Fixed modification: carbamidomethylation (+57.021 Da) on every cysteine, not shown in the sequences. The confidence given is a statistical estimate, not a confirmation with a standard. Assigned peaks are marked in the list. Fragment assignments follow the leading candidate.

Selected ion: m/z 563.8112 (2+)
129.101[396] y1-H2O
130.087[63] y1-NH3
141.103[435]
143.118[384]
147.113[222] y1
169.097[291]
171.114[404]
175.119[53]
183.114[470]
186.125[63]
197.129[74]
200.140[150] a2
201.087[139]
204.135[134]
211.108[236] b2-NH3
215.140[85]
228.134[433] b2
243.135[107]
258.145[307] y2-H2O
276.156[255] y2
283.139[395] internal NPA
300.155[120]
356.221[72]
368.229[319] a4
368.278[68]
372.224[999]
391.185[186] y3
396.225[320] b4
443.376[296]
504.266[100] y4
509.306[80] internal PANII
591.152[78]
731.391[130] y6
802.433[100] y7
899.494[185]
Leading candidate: LNPANIIDEK
Assignment confidence: very high, 99%
PTMs: none; Elemental formula: C49H83N13O17; Theoretical neutral mass: 1125.6030 Da; Precursor error: +4.3 ppm; Explained intensity: 45%; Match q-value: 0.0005; From protein: Uncharacterized protein (HMPREF9195_01048, A0AA87TFA0); Location: 119-128; Neutral mass: 1125.608 Da

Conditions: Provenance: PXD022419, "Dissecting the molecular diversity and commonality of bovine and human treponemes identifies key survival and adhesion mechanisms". Sample conditions: material: cell pellet. For digestion, trypsin was used. Instrument | Q Exactive.